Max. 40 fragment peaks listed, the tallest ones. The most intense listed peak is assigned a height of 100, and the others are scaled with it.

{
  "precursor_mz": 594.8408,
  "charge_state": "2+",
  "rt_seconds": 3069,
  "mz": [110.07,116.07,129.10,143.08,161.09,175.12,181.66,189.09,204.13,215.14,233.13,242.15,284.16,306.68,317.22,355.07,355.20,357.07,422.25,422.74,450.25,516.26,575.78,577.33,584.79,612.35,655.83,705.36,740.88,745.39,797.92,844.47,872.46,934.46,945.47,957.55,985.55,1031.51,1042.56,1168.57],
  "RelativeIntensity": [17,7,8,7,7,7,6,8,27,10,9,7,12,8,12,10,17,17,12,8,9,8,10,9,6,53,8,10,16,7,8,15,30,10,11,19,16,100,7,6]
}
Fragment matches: 129.10: y1-18, 204.13: y2, 306.68: b5^2+, 317.22: y3, 355.20: b6^2+, 577.33: y5, 612.35: b5, 844.47: a7, 872.46: b7, 957.55: a8, 985.55: b8, 1042.56: b9
First choice: VRDLQPYIGK 99%
Formula: C54H89N15O15
Mass error: +0.7 ppm
Share of listed intensity explained: 38%
Backbone bonds with an ion: 5 of 9
Measured neutral mass: 1187.667 Da

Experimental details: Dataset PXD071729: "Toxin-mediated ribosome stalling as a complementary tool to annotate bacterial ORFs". Sample organism: Mycobacterium tuberculosis H37Rv. Cleaved with trypsin. Acquired on Orbitrap Eclipse.